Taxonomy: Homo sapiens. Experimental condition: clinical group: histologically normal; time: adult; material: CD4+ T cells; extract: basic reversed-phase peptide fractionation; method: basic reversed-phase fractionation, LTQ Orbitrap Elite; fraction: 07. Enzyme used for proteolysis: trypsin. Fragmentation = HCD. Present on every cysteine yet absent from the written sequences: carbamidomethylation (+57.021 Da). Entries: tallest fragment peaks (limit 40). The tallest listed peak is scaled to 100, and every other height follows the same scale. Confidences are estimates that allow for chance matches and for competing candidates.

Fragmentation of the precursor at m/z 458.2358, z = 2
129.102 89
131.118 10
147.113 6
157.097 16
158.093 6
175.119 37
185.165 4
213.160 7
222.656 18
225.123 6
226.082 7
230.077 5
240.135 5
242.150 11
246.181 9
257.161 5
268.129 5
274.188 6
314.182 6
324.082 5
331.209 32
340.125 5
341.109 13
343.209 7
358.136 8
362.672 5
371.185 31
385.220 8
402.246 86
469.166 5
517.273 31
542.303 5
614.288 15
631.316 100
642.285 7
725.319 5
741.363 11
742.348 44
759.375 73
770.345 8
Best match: [Carbamyl]-IQNDAGVR
Confidence in the match: 99%
Modifications: carbamylation on the N-terminus
Chemical formula: C36H62N14O14
Calculated mass: 914.4570 Da
Mass error: +0.1 ppm
Bonds covered: 7 of 7
Stretches of unproven order: none
Fragment ions: 129.10 -> a1, 157.10 -> b1, 158.09 -> y1-NH3, 175.12 -> y1, 230.08 -> internal ND, 257.16 -> a2, 268.13 -> b2-NH3, 274.19 -> y2, 314.18 -> y3-NH3, 331.21 -> y3, 358.14 -> internal QND, 371.19 -> y7-H2O++, 385.22 -> y4-NH3, 402.25 -> y4, 517.27 -> y5, 614.29 -> y6-NH3, 631.32 -> y6, 642.29 -> b6, 742.35 -> y7-NH3, 759.38 -> y7